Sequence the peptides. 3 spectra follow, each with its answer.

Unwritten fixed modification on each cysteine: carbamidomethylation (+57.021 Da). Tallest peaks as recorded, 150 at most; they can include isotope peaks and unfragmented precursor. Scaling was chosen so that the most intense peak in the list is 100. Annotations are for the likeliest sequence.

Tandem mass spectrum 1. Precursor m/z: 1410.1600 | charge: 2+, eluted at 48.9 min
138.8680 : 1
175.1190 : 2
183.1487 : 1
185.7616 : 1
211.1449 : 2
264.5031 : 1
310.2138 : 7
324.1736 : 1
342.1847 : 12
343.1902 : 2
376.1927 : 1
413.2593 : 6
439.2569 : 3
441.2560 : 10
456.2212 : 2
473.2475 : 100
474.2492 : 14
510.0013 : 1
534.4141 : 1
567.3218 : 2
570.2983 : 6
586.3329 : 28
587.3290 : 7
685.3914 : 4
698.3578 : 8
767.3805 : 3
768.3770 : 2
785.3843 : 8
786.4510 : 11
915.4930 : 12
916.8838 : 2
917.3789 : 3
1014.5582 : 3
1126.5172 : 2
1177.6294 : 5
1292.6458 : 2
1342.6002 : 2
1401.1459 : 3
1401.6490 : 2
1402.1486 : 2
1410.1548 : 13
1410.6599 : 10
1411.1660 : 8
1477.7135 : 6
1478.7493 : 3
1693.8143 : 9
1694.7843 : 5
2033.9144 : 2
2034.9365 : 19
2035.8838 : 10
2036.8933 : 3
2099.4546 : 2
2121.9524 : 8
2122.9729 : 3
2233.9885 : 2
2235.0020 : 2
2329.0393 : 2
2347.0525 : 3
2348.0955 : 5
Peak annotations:
175.1190  y1
183.1487  internal PL-CO
211.1449  internal PL
310.2138  internal PLV
324.1736  b3-H2O
342.1847  b3
343.1902  b3 iso1
376.1927  y3
413.2593  a4
439.2569  internal PLVE
441.2560  b4
456.2212  y4-NH3
473.2475  y4
474.2492  y4 iso1
570.2983  b5
586.3329  y5
685.3914  y6
698.3578  b6
767.3805  b7-H2O
768.3770  b7-H2O iso1
785.3843  b7
786.4510  y7
915.4930  y8
1014.5582  y9
1126.5172  b10
1177.6294  y10
1292.6458  y11
1342.6002  b12
1401.1459  p-H2O++
1401.6490  p-H2O++ iso1
1402.1486  p-H2O++ iso2
1410.1548  p++
1410.6599  p++ iso1
1411.1660  p++ iso2
1477.7135  y13
1693.8143  y15
2034.9365  y18
2121.9524  y19
2122.9729  y19 iso1
2233.9885  b20
2235.0020  b20 iso1
2329.0393  b21-H2O
2347.0525  b21
Best candidate: MPLVEQSPEDSEGQDYVETVIPSNR (confidence 0.99)
Bonds covered: 17 of 24 | Source protein: eIF-2-alpha kinase GCN2 (EIF2AK4, Q9P2K8) | Measured neutral mass: 2818.305 Da | Order not fixed by the main ion series: M1-L3, P8-D10, S11-E12, G13-Q14, S23-N24

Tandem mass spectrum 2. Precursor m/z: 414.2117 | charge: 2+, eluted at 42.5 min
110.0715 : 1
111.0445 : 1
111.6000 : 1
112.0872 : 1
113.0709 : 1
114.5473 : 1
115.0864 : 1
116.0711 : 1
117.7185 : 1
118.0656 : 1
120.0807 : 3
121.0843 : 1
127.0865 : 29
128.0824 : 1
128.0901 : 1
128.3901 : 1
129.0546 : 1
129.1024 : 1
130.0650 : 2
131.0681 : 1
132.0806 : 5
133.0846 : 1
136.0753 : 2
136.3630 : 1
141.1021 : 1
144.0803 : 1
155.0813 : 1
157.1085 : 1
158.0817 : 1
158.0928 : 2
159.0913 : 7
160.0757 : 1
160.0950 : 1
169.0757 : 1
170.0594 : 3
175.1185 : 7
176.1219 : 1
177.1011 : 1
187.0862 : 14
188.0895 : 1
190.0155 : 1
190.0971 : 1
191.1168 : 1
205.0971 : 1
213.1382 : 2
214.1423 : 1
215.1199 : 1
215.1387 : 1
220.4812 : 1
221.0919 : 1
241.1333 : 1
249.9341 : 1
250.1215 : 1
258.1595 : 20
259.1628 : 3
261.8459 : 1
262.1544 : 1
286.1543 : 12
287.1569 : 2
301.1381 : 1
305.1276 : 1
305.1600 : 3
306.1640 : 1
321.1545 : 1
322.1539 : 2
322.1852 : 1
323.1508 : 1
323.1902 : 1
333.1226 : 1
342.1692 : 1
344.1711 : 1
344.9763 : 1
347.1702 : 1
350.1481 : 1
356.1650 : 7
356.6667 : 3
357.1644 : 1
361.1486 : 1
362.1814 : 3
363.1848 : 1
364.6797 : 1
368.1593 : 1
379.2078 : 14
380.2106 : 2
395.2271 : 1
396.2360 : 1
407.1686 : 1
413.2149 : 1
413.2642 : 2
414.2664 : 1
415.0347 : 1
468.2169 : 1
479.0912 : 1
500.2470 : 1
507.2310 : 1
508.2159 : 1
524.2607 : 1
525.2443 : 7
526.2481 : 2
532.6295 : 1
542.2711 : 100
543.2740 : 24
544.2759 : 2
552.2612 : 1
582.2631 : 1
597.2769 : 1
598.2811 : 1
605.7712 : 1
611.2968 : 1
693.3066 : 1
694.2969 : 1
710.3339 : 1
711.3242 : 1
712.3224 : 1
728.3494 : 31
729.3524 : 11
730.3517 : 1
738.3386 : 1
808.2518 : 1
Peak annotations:
112.0872  immonium R-NH3
120.0807  immonium F
121.0843  immonium F iso1
136.0753  immonium Y
157.1085  y1-H2O
158.0928  y1-NH3
159.0913  immonium W
160.0950  immonium W iso1
175.1185  y1
176.1219  y1 iso1
177.1011  internal GF-CO
205.0971  internal GF
221.0919  internal YG
258.1595  a2
259.1628  a2 iso1
286.1543  b2
287.1569  b2 iso1
305.1600  y2-NH3
306.1640  y2-NH3 iso1
322.1539  internal WY-CO
322.1852  y2
323.1902  y2 iso1
350.1481  internal WY
356.1650  y5-NH3++
356.6667  y5-NH3++ iso1
362.1814  y3-NH3
363.1848  y3-NH3 iso1
364.6797  y5++
368.1593  internal YGF
379.2078  y3
380.2106  y3 iso1
407.1686  internal WYG
524.2607  y4-H2O
525.2443  y4-NH3
526.2481  y4-NH3 iso1
542.2711  y4
543.2740  y4 iso1
544.2759  y4 iso2
711.3242  y5-NH3
712.3224  y5-NH3 iso1
728.3494  y5
729.3524  y5 iso1
730.3517  y5 iso2
Best candidate: VWYGFR (confidence 0.99)
Bonds covered: 5 of 5 | Source protein: Testis-expressed protein 2 (TEX2, Q8IWB9) | Measured neutral mass: 826.409 Da | Order not fixed by the main ion series: none

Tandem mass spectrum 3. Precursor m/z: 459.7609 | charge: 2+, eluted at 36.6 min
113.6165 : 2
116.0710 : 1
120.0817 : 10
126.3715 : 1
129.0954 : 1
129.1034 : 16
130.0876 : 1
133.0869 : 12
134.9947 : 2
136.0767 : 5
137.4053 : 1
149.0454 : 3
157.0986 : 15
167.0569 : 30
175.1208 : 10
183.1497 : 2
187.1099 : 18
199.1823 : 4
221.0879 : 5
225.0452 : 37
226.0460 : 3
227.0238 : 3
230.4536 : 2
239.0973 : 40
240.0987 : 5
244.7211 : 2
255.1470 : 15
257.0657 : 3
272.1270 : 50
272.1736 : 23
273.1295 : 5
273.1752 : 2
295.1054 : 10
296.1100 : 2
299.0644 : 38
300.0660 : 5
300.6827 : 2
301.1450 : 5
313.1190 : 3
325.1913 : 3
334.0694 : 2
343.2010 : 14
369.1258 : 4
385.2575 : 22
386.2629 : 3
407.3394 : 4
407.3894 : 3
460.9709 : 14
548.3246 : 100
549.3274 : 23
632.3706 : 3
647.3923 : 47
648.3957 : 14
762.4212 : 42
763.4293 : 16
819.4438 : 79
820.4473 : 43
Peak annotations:
129.1034  a2
136.0767  immonium Y
157.0986  b2
175.1208  y1
255.1470  y2-NH3
272.1270  b3
272.1736  y2
273.1295  b3 iso1
273.1752  y2 iso1
385.2575  y3
386.2629  y3 iso1
548.3246  y4
549.3274  y4 iso1
647.3923  y5
648.3957  y5 iso1
762.4212  y6
763.4293  y6 iso1
819.4438  y7
820.4473  y7 iso1
Best candidate: VGDVYIPR (confidence 0.90)
Bonds covered: 7 of 7 | Measured neutral mass: 917.507 Da | Order not fixed by the main ion series: none

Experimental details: Organism: Homo sapiens. Digestion of the proteins employed trypsin. Frag. method: HCD.